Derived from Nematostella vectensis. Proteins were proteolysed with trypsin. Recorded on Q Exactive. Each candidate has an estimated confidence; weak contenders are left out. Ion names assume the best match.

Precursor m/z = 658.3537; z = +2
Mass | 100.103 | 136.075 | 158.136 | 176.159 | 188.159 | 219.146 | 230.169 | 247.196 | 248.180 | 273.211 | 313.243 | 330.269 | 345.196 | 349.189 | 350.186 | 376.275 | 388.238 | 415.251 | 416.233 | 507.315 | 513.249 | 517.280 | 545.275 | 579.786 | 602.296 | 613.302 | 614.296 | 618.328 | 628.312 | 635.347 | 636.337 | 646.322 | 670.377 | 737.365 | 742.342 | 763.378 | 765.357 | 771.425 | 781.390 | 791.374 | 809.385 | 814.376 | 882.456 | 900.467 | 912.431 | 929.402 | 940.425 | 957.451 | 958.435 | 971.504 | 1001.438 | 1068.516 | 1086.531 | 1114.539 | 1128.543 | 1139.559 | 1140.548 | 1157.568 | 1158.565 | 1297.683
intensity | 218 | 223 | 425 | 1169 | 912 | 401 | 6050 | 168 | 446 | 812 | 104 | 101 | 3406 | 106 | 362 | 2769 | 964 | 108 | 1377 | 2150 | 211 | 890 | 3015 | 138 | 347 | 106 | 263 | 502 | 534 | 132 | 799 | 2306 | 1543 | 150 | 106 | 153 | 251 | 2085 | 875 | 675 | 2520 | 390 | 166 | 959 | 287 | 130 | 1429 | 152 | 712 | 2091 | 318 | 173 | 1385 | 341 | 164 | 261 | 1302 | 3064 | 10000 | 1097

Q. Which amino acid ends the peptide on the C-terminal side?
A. K = lysine.

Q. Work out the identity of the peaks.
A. 376.275 [y1 +K(tmt)] | 507.315 [y2 +M] | 670.377 [y3 +Y] | 771.425 [y4 +T] | 900.467 [y5 +E] | 971.504 [y6 +A] | 345.196 [b1 +(tmt)-D] | 416.233 [b2 +A] | 545.275 [b3 +E] | 646.322 [b4 +T] | 809.385 [b5 +Y] | 940.425 [b6 +M] | 882.456 [y5-H2O] | 628.312 [b4-H2O] | 791.374 [b5-H2O] | 388.238 [a2] | 517.280 [a3] | 618.328 [a4] | 781.390 [a5] | 912.431 [a6] | 136.075 [immonium Y] | 230.169 [whole tag]

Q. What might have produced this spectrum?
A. (tmt)-DAETYMK(tmt)
Conf.: 99%
Close rivals: none